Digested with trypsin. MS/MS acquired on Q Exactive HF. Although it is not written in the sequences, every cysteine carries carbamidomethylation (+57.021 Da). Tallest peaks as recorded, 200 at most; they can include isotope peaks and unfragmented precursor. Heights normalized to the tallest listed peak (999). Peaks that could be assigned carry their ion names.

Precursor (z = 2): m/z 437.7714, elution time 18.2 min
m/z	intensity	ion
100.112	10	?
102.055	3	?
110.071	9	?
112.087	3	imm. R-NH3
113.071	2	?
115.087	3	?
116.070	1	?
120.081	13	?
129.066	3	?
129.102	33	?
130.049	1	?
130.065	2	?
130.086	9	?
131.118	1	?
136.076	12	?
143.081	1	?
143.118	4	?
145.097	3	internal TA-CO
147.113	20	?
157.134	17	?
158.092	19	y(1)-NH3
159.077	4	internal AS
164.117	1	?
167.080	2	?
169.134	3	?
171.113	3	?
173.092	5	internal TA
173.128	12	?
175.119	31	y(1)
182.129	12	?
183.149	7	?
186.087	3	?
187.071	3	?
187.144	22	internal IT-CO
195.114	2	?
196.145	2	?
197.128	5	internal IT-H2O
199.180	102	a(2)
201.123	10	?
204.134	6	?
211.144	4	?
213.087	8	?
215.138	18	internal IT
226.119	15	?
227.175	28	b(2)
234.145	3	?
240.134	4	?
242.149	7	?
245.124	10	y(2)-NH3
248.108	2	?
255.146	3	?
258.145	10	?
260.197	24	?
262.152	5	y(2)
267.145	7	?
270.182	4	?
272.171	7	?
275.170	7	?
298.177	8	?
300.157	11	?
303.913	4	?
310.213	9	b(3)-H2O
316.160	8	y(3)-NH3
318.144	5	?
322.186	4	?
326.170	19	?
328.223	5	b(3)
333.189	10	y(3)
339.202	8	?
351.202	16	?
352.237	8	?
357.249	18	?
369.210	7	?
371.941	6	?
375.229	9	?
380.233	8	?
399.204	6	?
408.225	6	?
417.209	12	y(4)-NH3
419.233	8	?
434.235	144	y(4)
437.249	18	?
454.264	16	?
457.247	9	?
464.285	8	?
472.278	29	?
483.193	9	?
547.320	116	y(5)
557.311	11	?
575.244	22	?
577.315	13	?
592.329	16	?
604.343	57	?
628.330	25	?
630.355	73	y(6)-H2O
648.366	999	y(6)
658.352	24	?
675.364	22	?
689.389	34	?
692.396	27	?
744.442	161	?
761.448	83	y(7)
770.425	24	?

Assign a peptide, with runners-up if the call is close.
LITLTASR
Certainty: almost certain, 99%
Alternative assignments: n/a

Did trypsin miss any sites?
Zero.

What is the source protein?
Sterol 14-demethylase (PPAR00522_LOCUS5680, A0A7S0UU60, Polytomella parva), residues 176 to 183.

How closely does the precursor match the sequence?
The m/z should be 437.7715 in theory, so the error is -0.1 ppm.

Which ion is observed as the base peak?
The peak at m/z 648.366 comes from y(6), that is, the last 6 residues (TLTASR), charge 1+.